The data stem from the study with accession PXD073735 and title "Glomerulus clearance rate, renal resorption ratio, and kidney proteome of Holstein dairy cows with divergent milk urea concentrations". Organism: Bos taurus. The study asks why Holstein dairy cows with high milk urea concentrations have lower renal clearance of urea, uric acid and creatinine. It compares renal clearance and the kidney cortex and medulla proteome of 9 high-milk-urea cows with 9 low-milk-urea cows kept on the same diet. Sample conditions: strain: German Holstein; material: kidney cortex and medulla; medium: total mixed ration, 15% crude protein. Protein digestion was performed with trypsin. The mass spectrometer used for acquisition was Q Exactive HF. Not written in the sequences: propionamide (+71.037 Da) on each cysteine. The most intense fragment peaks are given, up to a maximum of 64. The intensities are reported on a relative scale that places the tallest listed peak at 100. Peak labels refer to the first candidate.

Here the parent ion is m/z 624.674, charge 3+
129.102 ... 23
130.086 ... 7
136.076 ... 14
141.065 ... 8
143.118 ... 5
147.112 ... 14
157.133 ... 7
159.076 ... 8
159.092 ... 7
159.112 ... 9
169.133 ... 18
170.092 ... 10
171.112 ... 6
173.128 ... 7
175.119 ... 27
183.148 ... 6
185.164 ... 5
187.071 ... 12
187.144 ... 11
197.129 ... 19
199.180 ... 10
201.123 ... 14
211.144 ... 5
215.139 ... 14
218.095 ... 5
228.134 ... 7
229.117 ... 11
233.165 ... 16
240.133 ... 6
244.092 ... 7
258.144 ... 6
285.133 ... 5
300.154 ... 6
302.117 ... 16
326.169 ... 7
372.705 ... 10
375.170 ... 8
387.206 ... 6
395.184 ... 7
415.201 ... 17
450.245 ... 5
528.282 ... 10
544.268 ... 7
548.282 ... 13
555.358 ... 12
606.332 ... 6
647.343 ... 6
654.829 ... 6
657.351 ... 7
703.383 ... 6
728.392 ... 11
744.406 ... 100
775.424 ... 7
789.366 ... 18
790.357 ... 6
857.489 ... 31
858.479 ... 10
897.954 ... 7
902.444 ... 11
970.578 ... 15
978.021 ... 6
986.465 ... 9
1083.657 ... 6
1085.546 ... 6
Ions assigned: 744.406 [y6]; 857.489 [y7]; 175.119 [y1]; 197.129 [b2-H2O]; 789.366 [b8]; 415.201 [int PGM(+15.99)I]; 302.117 [int PGM(+15.99)]; 970.578 [y8]; 215.139 [b2]; 548.282 [y4]; 187.144 [a2]; 902.444 [b9]; 528.282 [int PGM(+15.99)IL]; 372.705 [y6^2]; 375.170 [int TMAA]; 647.343 [y5]; 1083.657 [y9]; 240.133 [int AAP]
Shortlist:
1. ITMAAPGM(+15.99)ILLPVLMER, 60%
2. ITM(+15.99)AAPGMILLPVLMER, 40%
Protein match: Sideroflexin-2 (SFXN2, Q5EA43); Residues: 233-249